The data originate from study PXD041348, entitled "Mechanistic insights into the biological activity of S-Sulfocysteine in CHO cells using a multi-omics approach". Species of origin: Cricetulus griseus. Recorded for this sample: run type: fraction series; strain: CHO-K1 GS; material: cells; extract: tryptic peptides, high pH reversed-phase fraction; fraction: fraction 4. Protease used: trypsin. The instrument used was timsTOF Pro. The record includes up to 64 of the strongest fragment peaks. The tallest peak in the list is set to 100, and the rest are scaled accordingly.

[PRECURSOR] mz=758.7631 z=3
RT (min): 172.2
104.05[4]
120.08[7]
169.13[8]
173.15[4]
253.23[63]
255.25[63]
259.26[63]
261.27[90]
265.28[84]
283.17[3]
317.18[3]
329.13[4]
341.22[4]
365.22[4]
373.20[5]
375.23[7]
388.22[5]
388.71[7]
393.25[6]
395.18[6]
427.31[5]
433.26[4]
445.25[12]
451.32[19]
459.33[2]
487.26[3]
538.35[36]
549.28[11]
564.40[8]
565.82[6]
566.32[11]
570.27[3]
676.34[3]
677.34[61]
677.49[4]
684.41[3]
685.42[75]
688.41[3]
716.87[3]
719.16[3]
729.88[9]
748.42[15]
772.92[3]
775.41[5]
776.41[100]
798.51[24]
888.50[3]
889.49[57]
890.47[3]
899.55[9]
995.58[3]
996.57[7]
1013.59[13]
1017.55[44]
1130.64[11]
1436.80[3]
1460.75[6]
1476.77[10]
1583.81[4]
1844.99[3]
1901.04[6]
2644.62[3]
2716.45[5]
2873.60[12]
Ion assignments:
  451.32 y1
  538.35 y2
  685.42 y3
  798.51 y4
  899.55 y5
  1013.59 y6
  549.28 b2
  677.34 b3
  776.41 b4
  889.49 b5
  1017.55 b6
  1130.64 b7
  1476.77 b10
  995.58 y6-H2O
  996.57 y6-NH3
  748.42 a4
  104.05 imm(M)
  120.08 imm(F)
Candidate peptides:
  (tmtpro)-EDQVIQLMNTIFSK(tmtpro) - 0.99
Modified residues: a TMTpro tag on the N-terminus and a TMTpro tag on K14
Calculated monoisotopic mass: 2273.2586 Da
Mass error: +3.9 ppm
Matched intensity: 47%
Precursor neutral mass: 2273.267 Da